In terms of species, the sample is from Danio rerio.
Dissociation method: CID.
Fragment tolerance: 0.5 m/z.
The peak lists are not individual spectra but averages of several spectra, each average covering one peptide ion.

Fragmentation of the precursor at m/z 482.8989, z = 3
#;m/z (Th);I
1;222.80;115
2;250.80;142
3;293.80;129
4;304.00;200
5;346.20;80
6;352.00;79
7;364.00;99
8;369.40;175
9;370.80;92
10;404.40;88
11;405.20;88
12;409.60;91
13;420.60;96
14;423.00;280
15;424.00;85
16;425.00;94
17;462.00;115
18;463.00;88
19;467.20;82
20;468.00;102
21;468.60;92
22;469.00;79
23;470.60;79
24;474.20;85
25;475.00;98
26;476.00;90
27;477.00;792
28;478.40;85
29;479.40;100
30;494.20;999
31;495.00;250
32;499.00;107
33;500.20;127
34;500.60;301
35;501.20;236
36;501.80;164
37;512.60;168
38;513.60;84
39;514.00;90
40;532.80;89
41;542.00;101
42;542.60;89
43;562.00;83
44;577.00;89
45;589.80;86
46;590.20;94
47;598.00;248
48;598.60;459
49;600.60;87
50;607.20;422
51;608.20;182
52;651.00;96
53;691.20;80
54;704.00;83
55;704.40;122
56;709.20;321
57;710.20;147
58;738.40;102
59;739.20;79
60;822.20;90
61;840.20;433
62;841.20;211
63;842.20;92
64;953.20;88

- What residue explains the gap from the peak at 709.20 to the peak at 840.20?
  They sit 131.00 apart, and that matches methionine (M) (residue mass 131.04).

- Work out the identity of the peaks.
  423.00	y3
494.20	y4
607.20	y5
738.40	y6
499.00	y8(2+)
598.60	y10(2+)
364.00	b3
709.20	b6
840.20	b7
420.60	b7(2+)
953.20	b8
512.60	b9(2+)
651.00	b11(2+)
691.20	b6-18
424.00	y3 M+1
608.20	y5 M+1
710.20	b6 M+1
841.20	b7 M+1

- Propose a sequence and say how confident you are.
  SYLSEEMLAEFK - 0.99